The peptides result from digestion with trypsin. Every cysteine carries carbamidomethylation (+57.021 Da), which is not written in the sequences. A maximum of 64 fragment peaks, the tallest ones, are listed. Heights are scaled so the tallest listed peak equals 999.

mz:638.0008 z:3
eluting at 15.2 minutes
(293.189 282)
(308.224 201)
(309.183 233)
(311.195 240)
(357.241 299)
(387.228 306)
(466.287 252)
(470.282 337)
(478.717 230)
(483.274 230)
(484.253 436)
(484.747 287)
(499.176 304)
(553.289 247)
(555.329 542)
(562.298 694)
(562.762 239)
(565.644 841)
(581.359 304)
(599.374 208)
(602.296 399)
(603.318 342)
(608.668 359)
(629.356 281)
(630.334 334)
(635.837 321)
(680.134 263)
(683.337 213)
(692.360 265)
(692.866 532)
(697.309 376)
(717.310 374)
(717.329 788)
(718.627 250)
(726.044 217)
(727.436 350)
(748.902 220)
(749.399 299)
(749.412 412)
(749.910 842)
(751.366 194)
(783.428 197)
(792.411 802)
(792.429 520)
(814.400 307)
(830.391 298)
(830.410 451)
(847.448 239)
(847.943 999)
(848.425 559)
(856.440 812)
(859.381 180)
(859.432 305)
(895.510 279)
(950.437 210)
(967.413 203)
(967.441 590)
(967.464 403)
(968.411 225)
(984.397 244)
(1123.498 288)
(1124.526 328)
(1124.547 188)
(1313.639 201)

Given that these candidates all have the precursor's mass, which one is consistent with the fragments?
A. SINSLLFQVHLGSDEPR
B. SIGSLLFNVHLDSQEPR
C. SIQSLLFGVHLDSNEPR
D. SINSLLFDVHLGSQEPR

Candidate C. Matched b and y ions by option: 1 for A, 2 for B, 8 for C and 2 for D.

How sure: 0.99
Fragment ions:
  847.943 y(15)-NH3++
  856.440 y(15)++
  792.411 y(14)++
  967.464 y(8)
  602.296 y(5)
  717.310 y(6)
  749.399 y(13)++ iso1
  830.391 y(7)
  692.360 y(12)++
  847.448 y(15)-H2O++
  748.902 y(13)++
  683.337 y(12)-H2O++
  950.437 y(8)-NH3